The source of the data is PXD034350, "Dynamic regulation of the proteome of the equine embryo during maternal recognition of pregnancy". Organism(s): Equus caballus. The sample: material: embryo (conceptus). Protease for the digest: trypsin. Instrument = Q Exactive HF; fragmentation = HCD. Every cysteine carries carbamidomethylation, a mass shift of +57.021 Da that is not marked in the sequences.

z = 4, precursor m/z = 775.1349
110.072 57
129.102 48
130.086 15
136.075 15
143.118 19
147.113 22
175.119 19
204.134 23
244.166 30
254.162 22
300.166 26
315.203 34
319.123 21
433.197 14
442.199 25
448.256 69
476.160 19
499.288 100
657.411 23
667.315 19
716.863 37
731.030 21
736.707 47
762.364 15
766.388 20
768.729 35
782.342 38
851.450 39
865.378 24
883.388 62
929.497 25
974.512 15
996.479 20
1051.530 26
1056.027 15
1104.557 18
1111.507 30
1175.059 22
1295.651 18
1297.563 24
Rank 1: RPSPNDDTLDEGVGLVHSSTAAEHIPSPAK
Confidence: 99%
Modifications: none
Theoretical neutral mass: 3096.5112 Da
Precursor error: -0.2 ppm
Intensity explained: 63%
Bond coverage: 15 of 29
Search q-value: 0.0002
Neutral mass: 3096.510 Da
Fragment annotation:
110.072 57 [imm(H)]
129.102 48 [y1-H2O]
130.086 15 [y1-NH3]
136.075 15 [unknown]
143.118 19 [unknown]
147.113 22 [y1]
175.119 19 [unknown]
204.134 23 [unknown]
244.166 30 [unknown]
254.162 22 [b2]
300.166 26 [unknown]
315.203 34 [y3]
319.123 21 [unknown]
433.197 14 [b8-H2O 2+]
442.199 25 [b8 2+]
448.256 69 [unknown]
476.160 19 [unknown]
499.288 100 [y5]
657.411 23 [unknown]
667.315 19 [b6]
716.863 37 [y14 2+]
731.030 21 [unknown]
736.707 47 [unknown]
762.364 15 [unknown]
766.388 20 [unknown]
768.729 35 [unknown]
782.342 38 [b7]
851.450 39 [y17 2+]
865.378 24 [b8-H2O]
883.388 62 [b8]
929.497 25 [y19 2+]
974.512 15 [unknown]
996.479 20 [b9]
1051.530 26 [y21 2+]
1056.027 15 [unknown]
1104.557 18 [y11-NH3]
1111.507 30 [b10]
1175.059 22 [b23 2+]
1295.651 18 [y13]
1297.563 24 [b12]